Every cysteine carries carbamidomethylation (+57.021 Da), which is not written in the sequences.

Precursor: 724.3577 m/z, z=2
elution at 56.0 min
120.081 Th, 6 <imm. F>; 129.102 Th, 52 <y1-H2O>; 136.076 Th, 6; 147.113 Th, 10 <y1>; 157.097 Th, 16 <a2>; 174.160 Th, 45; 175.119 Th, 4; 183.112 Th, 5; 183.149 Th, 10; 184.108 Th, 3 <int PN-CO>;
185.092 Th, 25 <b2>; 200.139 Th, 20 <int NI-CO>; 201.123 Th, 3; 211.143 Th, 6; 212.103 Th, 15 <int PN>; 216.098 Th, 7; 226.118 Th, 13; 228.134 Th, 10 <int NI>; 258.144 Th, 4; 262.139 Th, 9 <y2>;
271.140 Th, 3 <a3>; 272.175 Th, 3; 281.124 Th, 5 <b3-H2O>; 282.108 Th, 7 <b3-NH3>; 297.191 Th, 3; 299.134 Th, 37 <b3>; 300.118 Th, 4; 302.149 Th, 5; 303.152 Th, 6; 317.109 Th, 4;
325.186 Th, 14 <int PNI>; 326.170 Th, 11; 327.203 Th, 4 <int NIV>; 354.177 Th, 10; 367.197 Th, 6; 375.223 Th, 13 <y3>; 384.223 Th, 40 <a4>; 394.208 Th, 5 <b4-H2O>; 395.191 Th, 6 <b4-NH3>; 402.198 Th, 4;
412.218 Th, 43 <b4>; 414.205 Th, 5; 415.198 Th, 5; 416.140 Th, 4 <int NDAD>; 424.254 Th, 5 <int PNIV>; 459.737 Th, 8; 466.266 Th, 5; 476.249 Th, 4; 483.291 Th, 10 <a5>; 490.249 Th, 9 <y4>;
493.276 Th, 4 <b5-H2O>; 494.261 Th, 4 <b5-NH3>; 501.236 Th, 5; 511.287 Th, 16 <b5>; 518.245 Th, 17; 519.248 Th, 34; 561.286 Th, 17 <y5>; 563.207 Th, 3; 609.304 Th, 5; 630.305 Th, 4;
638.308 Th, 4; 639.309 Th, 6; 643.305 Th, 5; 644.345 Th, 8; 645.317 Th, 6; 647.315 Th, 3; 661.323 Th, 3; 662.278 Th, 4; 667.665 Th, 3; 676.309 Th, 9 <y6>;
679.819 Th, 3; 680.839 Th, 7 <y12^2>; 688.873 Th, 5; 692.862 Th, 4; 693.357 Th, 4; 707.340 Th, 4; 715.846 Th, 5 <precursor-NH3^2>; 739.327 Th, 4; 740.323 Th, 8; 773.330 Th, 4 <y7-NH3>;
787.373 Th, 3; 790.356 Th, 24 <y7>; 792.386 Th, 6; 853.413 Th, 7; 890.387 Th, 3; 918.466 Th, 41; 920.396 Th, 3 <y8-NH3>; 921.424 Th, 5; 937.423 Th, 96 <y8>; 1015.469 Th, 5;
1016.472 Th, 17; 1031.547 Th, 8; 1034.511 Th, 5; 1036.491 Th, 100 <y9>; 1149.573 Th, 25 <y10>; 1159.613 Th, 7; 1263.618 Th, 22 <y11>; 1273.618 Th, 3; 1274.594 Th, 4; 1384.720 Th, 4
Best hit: SPNIVFNDADLDK
Match probability: 0.99
Close rivals: -
Calculated monoisotopic mass: 1446.6991 Da; Intensity explained: 61%; Protein match: Aldehyde dehydrogenase (NAD(P)(+)) (ALD5, A0A1D8PGT5); Species: Candida albicans
Another precursor seems to contribute: LWDLETGETTQR, 2+, precursor 724.86. Ions: 175.119 = y1, 415.198 = b3, 792.386 = y7, 921.424 = y8, 1034.511 = y9, 1274.594 = b11

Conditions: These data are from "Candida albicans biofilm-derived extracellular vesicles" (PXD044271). The origin of the sample is Candida albicans. Conditions of this sample: strain: SC5314; material: biofilm-derived extracellular vesicles; medium: RPMI 1640 with HEPES; time: 48 h biofilm growth. The digesting enzyme was trypsin. Instrument of acquisition: Q Exactive HF.